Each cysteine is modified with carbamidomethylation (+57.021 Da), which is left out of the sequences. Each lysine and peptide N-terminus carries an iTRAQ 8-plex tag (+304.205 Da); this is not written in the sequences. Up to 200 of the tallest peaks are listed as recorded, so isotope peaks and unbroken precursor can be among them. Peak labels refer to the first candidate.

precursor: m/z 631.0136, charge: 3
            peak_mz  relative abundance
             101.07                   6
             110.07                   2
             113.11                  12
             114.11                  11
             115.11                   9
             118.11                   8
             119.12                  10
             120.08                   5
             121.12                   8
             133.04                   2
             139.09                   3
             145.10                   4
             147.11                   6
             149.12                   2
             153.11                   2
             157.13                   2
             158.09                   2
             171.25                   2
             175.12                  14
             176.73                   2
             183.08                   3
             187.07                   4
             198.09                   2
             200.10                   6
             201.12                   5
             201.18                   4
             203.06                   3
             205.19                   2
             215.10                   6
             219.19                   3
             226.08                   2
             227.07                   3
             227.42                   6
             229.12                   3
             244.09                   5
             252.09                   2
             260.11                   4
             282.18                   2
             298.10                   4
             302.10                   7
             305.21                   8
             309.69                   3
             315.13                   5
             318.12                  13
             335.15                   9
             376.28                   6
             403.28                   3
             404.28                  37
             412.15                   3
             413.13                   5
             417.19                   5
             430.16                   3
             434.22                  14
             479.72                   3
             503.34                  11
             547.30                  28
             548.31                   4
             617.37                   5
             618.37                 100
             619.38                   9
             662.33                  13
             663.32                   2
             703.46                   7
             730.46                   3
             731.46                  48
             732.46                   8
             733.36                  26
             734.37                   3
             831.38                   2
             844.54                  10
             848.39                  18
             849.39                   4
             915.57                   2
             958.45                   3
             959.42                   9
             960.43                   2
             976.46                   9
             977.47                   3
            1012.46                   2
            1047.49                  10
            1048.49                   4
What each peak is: 618.37 b(3), 731.46 b(4), 404.28 b(1), 547.30 y(4), 733.36 y(6), 848.39 y(7), 175.12 y(1), 434.22 y(3), 318.12 y(2)-NH3, 662.33 y(5), 113.11 reporter ion, 114.11 reporter ion, 503.34 b(2), 1047.49 y(9), 844.54 b(5), 119.12 reporter ion, 335.15 y(2), 115.11 reporter ion, 976.46 y(8), 959.42 y(8)-NH3, 619.38 b(3) M+1, 118.11 reporter ion, 121.12 reporter ion, 732.46 b(4) M+1, 703.46 a(4), 302.10 int. DAD, 215.10 int. VD, 101.07 imm Q, 376.28 a(1), 200.10 int. AQ, 315.13 int. AQD, 244.09 int. QD, 201.12 int. DL-CO, 417.19 y(3)-NH3, 548.31 y(4) M+1, 1048.49 y(9) M+1, 187.07 int. DA, 260.11 int. VC, 734.37 y(6) M+1, 229.12 int. DL, 430.16 int. QDAD, 958.45 y(8)-H2O, 977.47 y(8) M+1, 479.72 y(8)-H2O++, 831.38 y(7)-NH3, 915.57 b(6), 158.09 y(1)-NH3, 133.04 imm C(cam), 960.43 y(8)-NH3 M+1
Suggested sequence: VVDLLAQDADIVCR [0.99]
PTMs: only the fixed ones | Formula: C74[13C]7H139N22[15N]O26S | Monoisotopic mass: 1890.0188 Da | Precursor error: +0.1 ppm | Explained intensity: 84% | Cleavages seen: 13 of 13 | Observed mass: 1890.019 Da

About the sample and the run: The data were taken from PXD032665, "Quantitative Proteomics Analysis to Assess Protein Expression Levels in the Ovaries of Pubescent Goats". Species: Capra hircus. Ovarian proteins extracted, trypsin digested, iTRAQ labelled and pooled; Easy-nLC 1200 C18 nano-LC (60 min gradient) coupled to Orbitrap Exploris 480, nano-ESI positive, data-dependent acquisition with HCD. Experimental condition: strain: Anhui white goat; material: ovary; itraq mix: prepubertal and pubertal ovaries. Proteins were proteolysed with trypsin.